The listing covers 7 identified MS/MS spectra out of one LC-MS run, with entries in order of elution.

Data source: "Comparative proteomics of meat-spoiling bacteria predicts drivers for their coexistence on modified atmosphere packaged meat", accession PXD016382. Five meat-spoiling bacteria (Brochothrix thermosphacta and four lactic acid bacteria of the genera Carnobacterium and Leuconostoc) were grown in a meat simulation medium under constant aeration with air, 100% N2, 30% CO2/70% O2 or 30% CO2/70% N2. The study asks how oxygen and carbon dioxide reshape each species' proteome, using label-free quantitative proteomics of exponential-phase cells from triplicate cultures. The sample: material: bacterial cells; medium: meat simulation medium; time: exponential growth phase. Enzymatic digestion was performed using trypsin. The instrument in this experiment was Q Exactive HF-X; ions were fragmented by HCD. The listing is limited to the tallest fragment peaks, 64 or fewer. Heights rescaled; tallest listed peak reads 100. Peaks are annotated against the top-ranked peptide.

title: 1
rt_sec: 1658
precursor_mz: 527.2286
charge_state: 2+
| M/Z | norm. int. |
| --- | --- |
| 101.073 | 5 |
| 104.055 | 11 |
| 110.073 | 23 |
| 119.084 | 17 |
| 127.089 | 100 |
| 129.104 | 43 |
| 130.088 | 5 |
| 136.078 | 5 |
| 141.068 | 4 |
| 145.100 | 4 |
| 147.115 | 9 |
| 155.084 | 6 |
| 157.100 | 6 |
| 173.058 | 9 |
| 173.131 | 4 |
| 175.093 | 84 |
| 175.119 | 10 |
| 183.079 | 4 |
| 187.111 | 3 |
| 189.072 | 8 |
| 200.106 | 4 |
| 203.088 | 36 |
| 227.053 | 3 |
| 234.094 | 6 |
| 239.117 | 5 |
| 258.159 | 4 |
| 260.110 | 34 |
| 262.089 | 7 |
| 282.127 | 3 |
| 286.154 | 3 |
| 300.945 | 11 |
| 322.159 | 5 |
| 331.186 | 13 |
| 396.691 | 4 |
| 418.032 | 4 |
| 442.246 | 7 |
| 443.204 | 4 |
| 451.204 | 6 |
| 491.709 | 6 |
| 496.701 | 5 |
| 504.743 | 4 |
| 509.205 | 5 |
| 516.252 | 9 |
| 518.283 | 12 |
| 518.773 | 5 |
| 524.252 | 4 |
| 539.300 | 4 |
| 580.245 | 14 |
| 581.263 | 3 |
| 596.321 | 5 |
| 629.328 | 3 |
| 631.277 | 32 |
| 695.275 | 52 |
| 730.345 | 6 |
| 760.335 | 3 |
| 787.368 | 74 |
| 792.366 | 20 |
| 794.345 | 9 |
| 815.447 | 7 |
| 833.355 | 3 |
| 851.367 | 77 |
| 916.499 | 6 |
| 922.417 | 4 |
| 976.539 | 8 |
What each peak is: 175.119 y1+ +R; 322.159 y2+ +M[Oxidation]; 451.204 y3+ +E; 580.245 y4+ +E; 695.275 y5+ +D; 794.345 y6+ +V; 851.367 y7+ +G; 491.709 y8++ +M; 203.088 b2+ +AM; 260.110 b3+ +G; 258.159 y2-CH4SO+; 516.252 y4-CH4SO+; 631.277 y5-CH4SO+; 730.345 y6-CH4SO+; 787.368 y7-CH4SO+; 833.355 y7-H2O+; 175.093 a2+; 104.055 imm. M
Sequence: AMGVDEEM[Oxidation]R [0.99]

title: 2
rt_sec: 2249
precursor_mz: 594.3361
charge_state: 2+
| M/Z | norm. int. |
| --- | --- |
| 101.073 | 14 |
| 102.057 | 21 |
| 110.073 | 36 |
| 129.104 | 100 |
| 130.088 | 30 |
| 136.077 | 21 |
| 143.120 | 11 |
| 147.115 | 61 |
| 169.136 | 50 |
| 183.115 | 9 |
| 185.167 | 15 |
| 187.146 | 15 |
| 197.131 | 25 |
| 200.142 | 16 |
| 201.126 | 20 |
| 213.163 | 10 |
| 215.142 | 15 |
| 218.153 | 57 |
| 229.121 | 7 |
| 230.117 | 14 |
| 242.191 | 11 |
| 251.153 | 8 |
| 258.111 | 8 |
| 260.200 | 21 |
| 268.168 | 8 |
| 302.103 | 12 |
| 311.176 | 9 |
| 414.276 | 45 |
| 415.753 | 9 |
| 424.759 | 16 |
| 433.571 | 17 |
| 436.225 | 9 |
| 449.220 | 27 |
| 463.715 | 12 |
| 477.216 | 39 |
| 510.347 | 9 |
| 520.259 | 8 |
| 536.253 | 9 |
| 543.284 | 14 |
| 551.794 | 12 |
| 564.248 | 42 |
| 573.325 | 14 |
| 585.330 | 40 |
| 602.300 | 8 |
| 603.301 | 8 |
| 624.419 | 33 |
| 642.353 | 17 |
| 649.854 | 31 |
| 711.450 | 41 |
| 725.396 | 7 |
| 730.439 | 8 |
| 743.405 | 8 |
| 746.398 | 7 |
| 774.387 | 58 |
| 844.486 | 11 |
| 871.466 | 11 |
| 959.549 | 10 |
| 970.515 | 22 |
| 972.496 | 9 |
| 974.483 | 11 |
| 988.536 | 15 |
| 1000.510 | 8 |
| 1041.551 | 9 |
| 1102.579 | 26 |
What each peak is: 147.115 y1+ +K; 218.153 y2+ +A; 414.276 y4+ +PV; 624.419 y6+ +PL; 711.450 y7+ +S; 424.759 y8++ +H; 477.216 b4+; 564.248 b5+ +S; 774.387 b7+ +PL; 436.225 b8++ +P; 970.515 b9+ +V; 1041.551 b10+ +A; 129.104 y1-H2O+; 130.088 y1-NH3+; 200.142 y2-H2O+; 201.126 y2-NH3+; 415.753 y8-H2O++; 449.220 a4+; 536.253 a5+; 746.398 a7+; 585.330 precursor-H2O++; 169.136 int(PV-CO); 197.131 int(PV); 229.121 int(DL); 251.153 int(LH); 268.168 int(PVA); 101.073 imm. Q; 110.073 imm. H
Sequence: [Gln->pyro-Glu]-QDLHSPLPVAK [0.90]

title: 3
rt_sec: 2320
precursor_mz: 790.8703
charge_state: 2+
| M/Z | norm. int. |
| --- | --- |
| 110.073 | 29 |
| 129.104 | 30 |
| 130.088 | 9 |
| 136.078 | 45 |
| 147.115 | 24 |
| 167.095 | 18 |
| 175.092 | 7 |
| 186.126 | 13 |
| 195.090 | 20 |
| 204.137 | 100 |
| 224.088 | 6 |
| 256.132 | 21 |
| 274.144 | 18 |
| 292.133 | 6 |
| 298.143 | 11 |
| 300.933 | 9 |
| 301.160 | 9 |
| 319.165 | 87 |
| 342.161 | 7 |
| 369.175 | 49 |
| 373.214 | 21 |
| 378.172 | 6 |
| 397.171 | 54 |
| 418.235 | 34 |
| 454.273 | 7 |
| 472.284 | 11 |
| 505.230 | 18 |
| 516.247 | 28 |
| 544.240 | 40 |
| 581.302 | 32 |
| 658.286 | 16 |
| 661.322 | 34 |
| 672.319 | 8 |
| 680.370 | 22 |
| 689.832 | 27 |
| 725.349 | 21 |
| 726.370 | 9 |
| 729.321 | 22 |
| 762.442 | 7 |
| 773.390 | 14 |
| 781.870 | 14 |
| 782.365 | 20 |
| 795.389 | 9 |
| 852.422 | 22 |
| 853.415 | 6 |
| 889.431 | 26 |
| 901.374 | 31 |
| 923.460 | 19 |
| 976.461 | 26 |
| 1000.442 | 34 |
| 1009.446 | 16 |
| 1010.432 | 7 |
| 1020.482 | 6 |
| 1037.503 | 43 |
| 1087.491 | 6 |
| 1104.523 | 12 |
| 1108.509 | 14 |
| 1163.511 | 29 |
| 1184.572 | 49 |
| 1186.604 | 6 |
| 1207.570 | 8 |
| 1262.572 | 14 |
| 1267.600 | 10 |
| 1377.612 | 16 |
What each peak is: 147.115 y1+ +K; 204.137 y2+ +G; 319.165 y3+ +D; 418.235 y4+ +V; 581.302 y5+ +Y; 680.370 y6+ +V; 852.422 y8+ +GD; 923.460 y9+ +A; 1037.503 y10+ +N; 1184.572 y11+ +F; 661.322 y12++ +H; 689.832 y13++ +G; 725.349 y14++ +A; 397.171 b4+; 544.240 b5+ +F; 658.286 b6+ +N; 729.321 b7+ +A; 901.374 b9+ +GD; 1000.442 b10+ +V; 1163.511 b11+ +Y; 1262.572 b12+ +V; 1377.612 b13+ +D; 129.104 y1-H2O+; 130.088 y1-NH3+; 186.126 y2-H2O+; 1020.482 y10-NH3+; 175.092 a2+; 369.175 a4+; 516.247 a5+; 781.870 precursor-H2O++; 782.365 precursor-NH3++; 167.095 int(GH-CO); 195.090 int(GH); 342.161 int(GHF); 378.172 int(DVY); 110.073 imm. H; 136.078 imm. Y
Sequence: MAGHFNAGDVYVDGK [0.99]

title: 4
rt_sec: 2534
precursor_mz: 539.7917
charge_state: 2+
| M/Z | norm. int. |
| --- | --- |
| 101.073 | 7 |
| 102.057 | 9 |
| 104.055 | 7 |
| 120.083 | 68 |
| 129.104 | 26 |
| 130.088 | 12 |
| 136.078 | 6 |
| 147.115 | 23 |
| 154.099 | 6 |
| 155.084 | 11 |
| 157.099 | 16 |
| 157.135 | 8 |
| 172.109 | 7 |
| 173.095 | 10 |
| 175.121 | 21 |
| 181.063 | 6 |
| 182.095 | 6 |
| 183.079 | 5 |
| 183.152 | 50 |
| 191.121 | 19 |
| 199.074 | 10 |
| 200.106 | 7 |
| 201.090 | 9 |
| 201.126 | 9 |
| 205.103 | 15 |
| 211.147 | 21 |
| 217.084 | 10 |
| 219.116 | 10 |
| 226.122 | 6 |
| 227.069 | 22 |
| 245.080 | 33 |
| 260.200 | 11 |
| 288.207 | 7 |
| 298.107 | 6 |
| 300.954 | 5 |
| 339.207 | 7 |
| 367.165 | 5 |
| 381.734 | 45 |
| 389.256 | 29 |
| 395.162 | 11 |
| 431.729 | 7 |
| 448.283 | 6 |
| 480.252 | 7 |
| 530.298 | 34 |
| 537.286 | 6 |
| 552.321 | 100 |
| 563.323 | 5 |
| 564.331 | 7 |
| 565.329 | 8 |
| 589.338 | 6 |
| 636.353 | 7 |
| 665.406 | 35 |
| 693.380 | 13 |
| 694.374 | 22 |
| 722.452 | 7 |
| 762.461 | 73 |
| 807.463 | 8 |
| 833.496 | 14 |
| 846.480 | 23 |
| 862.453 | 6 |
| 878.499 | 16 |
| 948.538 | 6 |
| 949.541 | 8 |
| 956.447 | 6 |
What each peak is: 175.121 y1+ +R; 589.338 y5+; 846.480 y8+ +GSI; 480.252 y9-H2O++; 205.103 a2+; 104.055 imm. M
Sequence: TMGSIETLAR [0.90]

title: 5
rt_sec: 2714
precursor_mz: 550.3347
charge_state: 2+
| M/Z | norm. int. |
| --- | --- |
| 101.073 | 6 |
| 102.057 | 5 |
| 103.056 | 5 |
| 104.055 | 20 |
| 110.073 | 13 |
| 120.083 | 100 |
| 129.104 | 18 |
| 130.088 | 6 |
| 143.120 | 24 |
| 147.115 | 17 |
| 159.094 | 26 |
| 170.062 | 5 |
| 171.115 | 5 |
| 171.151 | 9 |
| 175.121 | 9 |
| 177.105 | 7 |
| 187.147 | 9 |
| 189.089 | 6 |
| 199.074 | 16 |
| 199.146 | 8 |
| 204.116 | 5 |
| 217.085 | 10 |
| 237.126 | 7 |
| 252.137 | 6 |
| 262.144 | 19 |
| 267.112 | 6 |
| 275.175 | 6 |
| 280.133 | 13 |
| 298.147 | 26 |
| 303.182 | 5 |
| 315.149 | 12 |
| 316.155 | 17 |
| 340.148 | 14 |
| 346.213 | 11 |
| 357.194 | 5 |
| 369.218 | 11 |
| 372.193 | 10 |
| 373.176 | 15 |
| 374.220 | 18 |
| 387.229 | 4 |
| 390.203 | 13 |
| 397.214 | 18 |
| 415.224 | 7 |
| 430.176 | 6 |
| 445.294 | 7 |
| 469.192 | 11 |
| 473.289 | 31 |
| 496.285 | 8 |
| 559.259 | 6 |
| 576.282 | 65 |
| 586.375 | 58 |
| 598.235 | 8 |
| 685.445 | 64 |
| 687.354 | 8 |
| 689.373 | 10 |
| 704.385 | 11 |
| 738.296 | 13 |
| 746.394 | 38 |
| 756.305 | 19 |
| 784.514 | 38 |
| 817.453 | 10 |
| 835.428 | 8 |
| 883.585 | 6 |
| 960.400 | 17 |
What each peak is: 175.121 y1+ +R; 303.182 y2+ +Q; 374.220 y3+ +A; 473.289 y4+ +V; 586.375 y5+ +L; 685.445 y6+ +V; 784.514 y7+ +V; 883.585 y8+ +V; 217.085 b2+ +ES; 316.155 b3+ +V; 415.224 b4+ +V; 357.194 y3-NH3+; 199.074 b2-H2O+; 298.147 b3-H2O+; 397.214 b4-H2O+; 496.285 b5-H2O+; 102.057 a1+; 189.089 a2+; 387.229 a4+; 101.073 imm. Q
Sequence: ESVVVLVAQR [0.99]
Likely interfering peptide: KTSQITSAMQMVAGAK (3+), giving 147.115 y1+; 275.175 y3+; 346.213 y4+; 704.385 y7+; 817.453 b8+; 835.428 y8+

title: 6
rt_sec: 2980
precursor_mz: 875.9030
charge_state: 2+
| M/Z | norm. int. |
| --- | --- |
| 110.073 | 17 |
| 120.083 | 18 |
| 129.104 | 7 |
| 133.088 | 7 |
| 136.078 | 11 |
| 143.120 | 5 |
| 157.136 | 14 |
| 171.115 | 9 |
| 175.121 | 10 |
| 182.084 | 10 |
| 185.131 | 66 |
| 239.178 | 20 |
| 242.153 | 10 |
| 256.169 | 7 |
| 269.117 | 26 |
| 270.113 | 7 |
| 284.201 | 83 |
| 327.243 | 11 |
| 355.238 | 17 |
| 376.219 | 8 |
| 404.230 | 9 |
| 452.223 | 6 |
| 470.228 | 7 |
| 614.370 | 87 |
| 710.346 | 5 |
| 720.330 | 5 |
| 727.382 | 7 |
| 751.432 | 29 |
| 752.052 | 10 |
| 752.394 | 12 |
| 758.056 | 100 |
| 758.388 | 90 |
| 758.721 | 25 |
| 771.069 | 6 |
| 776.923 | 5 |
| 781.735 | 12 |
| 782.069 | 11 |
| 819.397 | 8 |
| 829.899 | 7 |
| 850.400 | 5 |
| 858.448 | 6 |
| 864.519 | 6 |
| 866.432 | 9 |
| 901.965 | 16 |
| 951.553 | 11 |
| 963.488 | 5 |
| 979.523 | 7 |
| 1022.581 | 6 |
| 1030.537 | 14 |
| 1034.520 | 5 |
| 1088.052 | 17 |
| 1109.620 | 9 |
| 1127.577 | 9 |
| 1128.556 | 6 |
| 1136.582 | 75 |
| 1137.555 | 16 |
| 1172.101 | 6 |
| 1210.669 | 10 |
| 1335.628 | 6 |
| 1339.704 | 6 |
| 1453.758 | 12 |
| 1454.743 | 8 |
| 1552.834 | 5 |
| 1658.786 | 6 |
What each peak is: 182.084 y1+ +Y; 269.117 y2+ +S; 850.400 b8+; 963.488 b9+ +L; 1034.520 b10+ +A; 1335.628 b13+ +DEG; 120.083 imm. F; 136.078 imm. Y
Sequence: TKEAAEGYLADEGFSY [0.90]
Likely interfering peptide: LAVAPNGSISYVNETSASLHPITQR (3+), giving 175.121 y1+; 185.131 b2+; 284.201 b3+; 355.238 b4+; 404.230 y3+; 614.370 y5+; 751.432 y6+; 864.519 y7+; 951.553 y8+; 1022.581 y9+; 1109.620 y10+; 1210.669 y11+; 1339.704 y12+; 1453.758 y13+; 1552.834 y14+

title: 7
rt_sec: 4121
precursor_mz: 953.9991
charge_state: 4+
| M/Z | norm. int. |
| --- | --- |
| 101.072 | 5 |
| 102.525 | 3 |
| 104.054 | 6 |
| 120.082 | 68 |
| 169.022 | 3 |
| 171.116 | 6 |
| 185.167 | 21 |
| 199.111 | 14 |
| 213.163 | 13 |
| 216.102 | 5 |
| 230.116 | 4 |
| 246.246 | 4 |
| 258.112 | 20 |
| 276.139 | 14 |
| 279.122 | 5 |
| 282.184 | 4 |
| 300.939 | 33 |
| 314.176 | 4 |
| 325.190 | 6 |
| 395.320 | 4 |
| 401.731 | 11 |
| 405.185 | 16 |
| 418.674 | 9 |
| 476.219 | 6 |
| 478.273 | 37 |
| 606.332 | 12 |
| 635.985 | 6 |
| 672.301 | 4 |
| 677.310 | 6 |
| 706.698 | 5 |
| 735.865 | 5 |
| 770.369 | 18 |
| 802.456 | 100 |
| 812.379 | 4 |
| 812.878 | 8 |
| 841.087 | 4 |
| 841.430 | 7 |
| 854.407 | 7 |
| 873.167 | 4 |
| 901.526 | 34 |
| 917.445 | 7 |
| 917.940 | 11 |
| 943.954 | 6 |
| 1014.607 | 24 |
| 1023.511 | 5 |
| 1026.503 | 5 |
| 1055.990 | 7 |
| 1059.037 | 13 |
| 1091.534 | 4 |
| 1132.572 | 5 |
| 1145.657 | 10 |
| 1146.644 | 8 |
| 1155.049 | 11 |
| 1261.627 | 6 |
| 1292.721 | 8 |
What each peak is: 478.273 y4+; 606.332 y6+ +GA; 802.456 y8+ +PV; 401.731 y8++; 901.526 y9+ +V; 1014.607 y10+ +I; 1145.657 y11+ +M; 1292.721 y12+ +F; 213.163 b2+ +VL; 1023.511 b20++; 1059.037 b21++ +A; 1132.572 b22++ +F; 185.167 a2+; 171.116 int(PT-CO); 199.111 int(PT); 230.116 int(QE-CO); 258.112 int(QE); 276.139 int(FQ); 279.122 int(FM); 282.184 int(API); 325.190 int(PVGA); 405.185 int(FQE); 476.219 int(AFQE); 101.072 imm. Q; 104.054 imm. M; 120.082 imm. F
Sequence: VLPTPMMNIINGGSHSDAPIAFQEFMIVPVGAPSFK [0.90]